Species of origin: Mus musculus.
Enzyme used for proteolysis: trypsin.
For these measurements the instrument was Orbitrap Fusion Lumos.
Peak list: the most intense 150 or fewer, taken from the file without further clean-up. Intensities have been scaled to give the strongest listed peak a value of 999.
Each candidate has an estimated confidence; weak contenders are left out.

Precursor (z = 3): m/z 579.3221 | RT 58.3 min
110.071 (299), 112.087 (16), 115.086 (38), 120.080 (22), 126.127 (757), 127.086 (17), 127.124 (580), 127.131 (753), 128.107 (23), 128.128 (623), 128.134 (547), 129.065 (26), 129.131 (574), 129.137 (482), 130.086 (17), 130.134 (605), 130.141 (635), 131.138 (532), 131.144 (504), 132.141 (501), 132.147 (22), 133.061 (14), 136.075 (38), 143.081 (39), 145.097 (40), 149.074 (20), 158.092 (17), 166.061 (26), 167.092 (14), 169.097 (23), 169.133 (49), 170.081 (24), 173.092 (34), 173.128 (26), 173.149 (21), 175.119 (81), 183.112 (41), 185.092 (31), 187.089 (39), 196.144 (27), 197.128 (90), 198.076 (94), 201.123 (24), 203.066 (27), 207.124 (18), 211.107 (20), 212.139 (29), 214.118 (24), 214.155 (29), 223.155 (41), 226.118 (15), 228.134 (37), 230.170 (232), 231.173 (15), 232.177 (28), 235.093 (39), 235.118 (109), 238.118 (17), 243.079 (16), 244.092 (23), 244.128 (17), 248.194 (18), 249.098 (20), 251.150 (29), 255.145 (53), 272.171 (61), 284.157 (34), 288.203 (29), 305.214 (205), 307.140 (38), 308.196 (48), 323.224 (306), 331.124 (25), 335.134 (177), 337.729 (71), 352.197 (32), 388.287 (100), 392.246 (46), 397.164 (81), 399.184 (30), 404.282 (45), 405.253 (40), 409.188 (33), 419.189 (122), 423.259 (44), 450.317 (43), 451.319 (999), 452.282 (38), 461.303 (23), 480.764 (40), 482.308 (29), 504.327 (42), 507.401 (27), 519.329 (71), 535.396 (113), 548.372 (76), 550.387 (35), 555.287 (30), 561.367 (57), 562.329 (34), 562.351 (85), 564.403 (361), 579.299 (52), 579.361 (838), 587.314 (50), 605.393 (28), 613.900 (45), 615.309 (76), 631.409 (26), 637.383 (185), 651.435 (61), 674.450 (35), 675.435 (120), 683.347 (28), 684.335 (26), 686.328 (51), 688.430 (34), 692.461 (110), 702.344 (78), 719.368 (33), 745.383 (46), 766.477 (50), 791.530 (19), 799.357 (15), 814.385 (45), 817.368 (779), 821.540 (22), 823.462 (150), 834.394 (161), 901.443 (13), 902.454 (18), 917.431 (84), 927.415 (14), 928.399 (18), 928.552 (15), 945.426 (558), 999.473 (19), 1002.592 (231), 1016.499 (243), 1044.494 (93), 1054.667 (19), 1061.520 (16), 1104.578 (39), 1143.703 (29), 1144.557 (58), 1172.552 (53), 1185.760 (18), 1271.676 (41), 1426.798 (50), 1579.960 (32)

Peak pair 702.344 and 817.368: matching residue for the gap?
The step is 115.024; aspartate (D) has residue mass 115.027 and matches it.

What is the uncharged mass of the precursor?
1734.944 Da, the result of (m/z minus 1.00728) times 3.

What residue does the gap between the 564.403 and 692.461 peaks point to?
Gap of 128.058 observed, consistent with residue mass 128.059 for glutamine (Q).

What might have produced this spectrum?
MMRPVSDQVQIK[+304.2071]
How sure: very strong

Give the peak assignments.
451.32 [y1+]; 817.37 [b7+]; 126.13 [reporter]; 127.13 [reporter]; 130.14 [reporter]; 128.13 [reporter]; 130.13 [reporter]; 127.12 [reporter]; 129.13 [reporter]; 945.43 [b8+]; 128.13 [reporter]; 131.14 [reporter]; 131.14 [reporter]; 132.14 [reporter]; 129.14 [reporter]; 564.40 [y2+]; 1016.50 [a9+]; 305.21 [tag ion]; 419.19 [b3+]; 675.44 [y3-NH3+]; 692.46 [y3+]; 1044.49 [b9+]; 917.43 [a8+]; 702.34 [b6+]; 615.31 [b5+]; 1144.56 [a10+]; 1172.55 [b10+]; 587.31 [a5+]; 235.09 [a2+]; 674.45 [y3-H2O+]; 409.19 [b7++]; 399.18 [internal-PVSD]; 684.34 [b6-H2O+]; 331.12 [internal-SDQ]; 132.15 [reporter]; 791.53 [y4+]; 928.40 [b8-NH3+]; 112.09 [immonium R-NH3]; 799.36 [b7-H2O+]; 927.42 [b8-H2O+]

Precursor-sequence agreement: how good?
The computed m/z is 579.3221; the error is therefore 0.0 ppm.